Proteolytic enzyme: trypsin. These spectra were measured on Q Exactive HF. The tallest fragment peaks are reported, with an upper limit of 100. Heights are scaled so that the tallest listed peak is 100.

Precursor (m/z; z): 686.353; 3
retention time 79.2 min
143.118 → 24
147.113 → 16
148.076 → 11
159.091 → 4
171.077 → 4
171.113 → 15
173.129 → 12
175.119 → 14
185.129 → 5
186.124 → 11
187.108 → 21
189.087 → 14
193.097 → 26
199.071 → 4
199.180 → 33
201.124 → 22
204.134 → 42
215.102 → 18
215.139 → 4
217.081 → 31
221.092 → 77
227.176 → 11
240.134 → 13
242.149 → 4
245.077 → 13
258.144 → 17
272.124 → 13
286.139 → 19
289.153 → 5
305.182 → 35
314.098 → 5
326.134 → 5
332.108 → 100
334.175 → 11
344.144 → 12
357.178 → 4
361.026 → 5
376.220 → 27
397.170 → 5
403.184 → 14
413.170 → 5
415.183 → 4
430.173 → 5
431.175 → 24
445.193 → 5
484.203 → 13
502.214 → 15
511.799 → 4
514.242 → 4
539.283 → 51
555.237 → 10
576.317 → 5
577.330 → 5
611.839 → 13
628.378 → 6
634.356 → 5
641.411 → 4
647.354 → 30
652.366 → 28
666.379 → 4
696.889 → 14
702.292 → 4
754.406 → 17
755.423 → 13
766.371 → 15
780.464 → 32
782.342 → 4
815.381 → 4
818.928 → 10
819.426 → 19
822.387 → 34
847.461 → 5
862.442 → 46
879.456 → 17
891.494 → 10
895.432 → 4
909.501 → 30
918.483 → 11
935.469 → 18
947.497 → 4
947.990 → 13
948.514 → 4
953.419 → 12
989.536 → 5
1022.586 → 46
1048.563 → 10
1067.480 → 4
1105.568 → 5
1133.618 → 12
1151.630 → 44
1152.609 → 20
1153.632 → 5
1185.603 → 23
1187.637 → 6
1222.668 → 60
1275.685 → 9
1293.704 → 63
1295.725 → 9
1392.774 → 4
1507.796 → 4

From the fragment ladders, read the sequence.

For precursor m/z 686.353 and charge 3+: neutral mass 2056.037 Da.

The y series goes from the C-terminus, and its starting value is water plus a proton (19.018):
y1 147.113: +128.095 = K
y2 204.134: +57.021 = G
y3 305.182: +101.048 = T
y4 376.220: +71.038 = A
y5 539.283: +163.063 = Y
y6 652.366: +113.083 = L/I
y7 780.464: +128.098 = K
y8 909.501: +129.037 = E
y9 1022.586: +113.085 = L/I
y10 1151.630: +129.044 = E
y11 1222.668: +71.038 = A
y12 1293.704: +71.036 = A
y13 1392.774: +99.070 = V
y14 1507.796: +115.022 = D
Whole peptide (MH+) minus the last y ion: 549.25 = an unread stretch

From a start of one proton (1.007), the b ions read from the N-terminal end:
b2 221.092: +220.085 = a gap that fits G + Y (order open)
b3 334.175: +113.083 = L/I

Across the two ladders, b 334.175 to the complement of y 1507.796: 216.08 = a gap that fits D + T, or E + S (order open)

So far the sequence reads {220.085}L{216.08}DVAAELEKLYATGK, with masses in place of the unread parts. I and L are not distinguished.

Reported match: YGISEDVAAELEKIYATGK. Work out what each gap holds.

- YG: calculated 220.085, observed 220.085
- SE: calculated 216.075, observed 216.08
Its calculated mass is 2056.036 Da, and the precursor gives 2056.037.

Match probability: 99%
Peak annotations: 143.118 int(GI-CO); 147.113 y1; 171.113 int(GI); 173.129 int(IS-CO); 186.124 y2-H2O; 187.108 y2-NH3; 189.087 int(SE-CO); 193.097 a2; 199.071 int(SE-H2O); 201.124 int(IS); 204.134 y2; 215.102 int(DV); 217.081 int(SE); 221.092 b2; 240.134 int(EK-H2O); 242.149 int(VAA); 245.077 int(ED); 258.144 int(EK); 272.124 int(AAE); 286.139 int(DVA); 305.182 y3; 314.098 int(SED-H2O); 326.134 int(EDV-H2O); 332.108 int(SED); 334.175 b3; 344.144 int(EDV); 357.178 int(DVAA); 376.220 y4; 415.183 int(EDVA); 431.175 int(SEDV); 445.193 int(ISED); 511.799 y9²⁺; 539.283 y5; 576.317 y10²⁺; 611.839 y11²⁺; 634.356 y6-H2O; 647.354 y12²⁺; 652.366 y6; 696.889 y13²⁺; 754.406 y14²⁺; 780.464 y7; 818.928 y15²⁺; 819.426 y15²⁺ M+1; 862.442 y16²⁺; 891.494 y8-H2O; 909.501 y8; 947.497 y18²⁺; 1022.586 y9; 1133.618 y10-H2O; 1151.630 y10; 1222.668 y11; 1275.685 y12-H2O; 1293.704 y12; 1392.774 y13; 1507.796 y14